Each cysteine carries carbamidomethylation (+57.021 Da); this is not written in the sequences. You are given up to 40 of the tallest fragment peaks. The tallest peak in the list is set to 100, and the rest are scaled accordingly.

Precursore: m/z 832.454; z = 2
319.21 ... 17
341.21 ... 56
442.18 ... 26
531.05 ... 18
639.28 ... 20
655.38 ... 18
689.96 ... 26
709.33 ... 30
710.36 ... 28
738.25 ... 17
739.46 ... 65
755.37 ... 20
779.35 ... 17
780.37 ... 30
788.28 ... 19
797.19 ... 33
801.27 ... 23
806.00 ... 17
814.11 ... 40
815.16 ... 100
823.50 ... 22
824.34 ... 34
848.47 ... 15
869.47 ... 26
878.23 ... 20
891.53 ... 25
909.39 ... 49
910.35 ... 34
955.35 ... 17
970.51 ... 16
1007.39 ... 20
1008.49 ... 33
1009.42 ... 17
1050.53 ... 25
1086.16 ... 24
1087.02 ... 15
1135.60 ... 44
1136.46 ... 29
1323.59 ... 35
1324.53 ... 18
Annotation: 341.21 [y3], 442.18 [y4], 709.33 [y7], 780.37 [y8], 909.39 [y9], 1008.49 [y10], 689.96 [y13²⁺], 739.46 [y14²⁺], 755.37 [b7], 955.35 [b9], 1323.59 [b13], 639.28 [b6-NH3], 738.25 [b7-NH3], 823.50 [precursor-H2O²⁺], 824.34 [precursor-NH3²⁺], 910.35 [y9+i], 1009.42 [y10+i], 1324.53 [b13+i]
Shortlist:
1. SVVQNQVEAPVATPPK (0.99)
Modifications: none; Elemental formula: C73H122N20O24; Intensity explained: 48%; Termini: one end was not made by the enzyme

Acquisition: The proteins underwent trypsin digestion. These are CID spectra. Low-resolution MS/MS; allow 0.5 m/z on fragment masses.